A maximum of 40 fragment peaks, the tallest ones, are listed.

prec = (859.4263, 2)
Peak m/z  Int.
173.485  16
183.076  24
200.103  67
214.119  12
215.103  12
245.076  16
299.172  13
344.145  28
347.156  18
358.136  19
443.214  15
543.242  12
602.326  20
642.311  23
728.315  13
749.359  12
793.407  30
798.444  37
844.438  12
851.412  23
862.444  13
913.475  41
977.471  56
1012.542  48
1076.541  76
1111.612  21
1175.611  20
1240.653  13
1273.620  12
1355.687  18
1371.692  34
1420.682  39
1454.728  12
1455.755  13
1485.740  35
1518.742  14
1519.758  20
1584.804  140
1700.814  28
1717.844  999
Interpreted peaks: b(2)-NH3 183.076, b(2) 200.103, y(2)-H2O 215.103, b(3) 299.172, int. VDE 344.145, y(3) 347.156, int. VDEV 443.214, b(5) 543.242, y(5) 602.326, b(6) 642.311, y(6) 749.359, y(7)-CH4SO 798.444, y(7)-H2O 844.438, y(7) 862.444, y(8)-CH4SO 913.475, y(8) 977.471, y(9)-CH4SO 1012.542, y(9) 1076.541, y(10)-CH4SO 1111.612, y(10) 1175.611, y(11)-CH4SO 1240.653, y(12)-CH4SO 1355.687, b(12) 1371.692, b(13) 1485.740, y(13) 1518.742, y(13) isotope 1519.758, b(14) 1584.804, precursor 1717.844
First choice: AQVDEVVDIM(+15.99)RVNVD [0.99]
Precursor error: +1.6 ppm
Matched intensity: 89%
Cleavages seen: 11 of 14
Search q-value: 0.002
From protein: Vesicle-associated membrane protein 2 (VAMP2, P63027)
Precursor neutral mass: 1716.838 Da
Order not shown by the fragments: A1-Q2, D4-E5, R11-V12

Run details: The sample comes from Homo sapiens. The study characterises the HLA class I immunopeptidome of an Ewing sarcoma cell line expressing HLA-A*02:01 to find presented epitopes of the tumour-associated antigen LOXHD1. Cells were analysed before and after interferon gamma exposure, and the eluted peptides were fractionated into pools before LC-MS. Sample conditions: run type: fraction series; strain: SK-N-MC expressing HLA-A*02:01; material: cells; health: Ewing sarcoma; treatment: untreated; extract: HLA class I peptides (bb7.2 immunoprecipitation); fraction: 8. Keep in mind that nobody digested this sample with a protease before measuring it. Mass spectrometer: Orbitrap Fusion.